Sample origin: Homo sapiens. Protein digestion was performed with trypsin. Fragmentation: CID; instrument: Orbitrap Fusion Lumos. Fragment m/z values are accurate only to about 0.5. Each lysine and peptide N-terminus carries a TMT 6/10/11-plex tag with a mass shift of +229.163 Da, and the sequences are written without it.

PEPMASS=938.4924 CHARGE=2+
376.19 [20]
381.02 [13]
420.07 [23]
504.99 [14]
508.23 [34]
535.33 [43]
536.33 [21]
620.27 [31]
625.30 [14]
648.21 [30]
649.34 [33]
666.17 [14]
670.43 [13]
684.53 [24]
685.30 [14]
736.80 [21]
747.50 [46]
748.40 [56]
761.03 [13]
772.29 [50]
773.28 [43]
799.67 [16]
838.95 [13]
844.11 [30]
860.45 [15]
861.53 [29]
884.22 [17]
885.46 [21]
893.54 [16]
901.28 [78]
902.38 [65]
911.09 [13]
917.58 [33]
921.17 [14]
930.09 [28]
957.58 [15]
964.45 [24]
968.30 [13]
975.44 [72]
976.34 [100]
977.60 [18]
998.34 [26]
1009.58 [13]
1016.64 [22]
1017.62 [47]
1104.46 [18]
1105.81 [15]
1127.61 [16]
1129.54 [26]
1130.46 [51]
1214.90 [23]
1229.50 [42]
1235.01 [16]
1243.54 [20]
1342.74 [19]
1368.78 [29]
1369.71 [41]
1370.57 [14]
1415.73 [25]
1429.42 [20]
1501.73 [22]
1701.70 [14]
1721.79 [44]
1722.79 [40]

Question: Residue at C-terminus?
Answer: Arginine, R.

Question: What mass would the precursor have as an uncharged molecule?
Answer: In daltons, 1874.970, from (m/z − 1.00728) × 2.

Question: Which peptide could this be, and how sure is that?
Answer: SMSLVLDEFYSSLR (99%)

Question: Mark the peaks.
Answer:
* 625.30 = y5
* 772.29 = y6
* 901.28 = y7
* 1129.54 = y9
* 535.33 = b3
* 648.21 = b4
* 747.50 = b5
* 860.45 = b6
* 975.44 = b7
* 1104.46 = b8
* 1501.73 = b11
* 1701.70 = b13
* 998.34 = y8-H2O
* 957.58 = b7-H2O
* 420.07 = a2
* 620.27 = a4

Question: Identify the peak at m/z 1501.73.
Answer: Ion b11 is the peak at m/z 1501.73: the first 11 residues (SMSLVLDEFYS), charge 1+.

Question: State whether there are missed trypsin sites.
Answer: The peptide contains none.

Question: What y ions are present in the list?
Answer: y5, y6, y7 and y9.

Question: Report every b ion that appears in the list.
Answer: b3, b4, b5, b6, b7, b8, b11 and b13.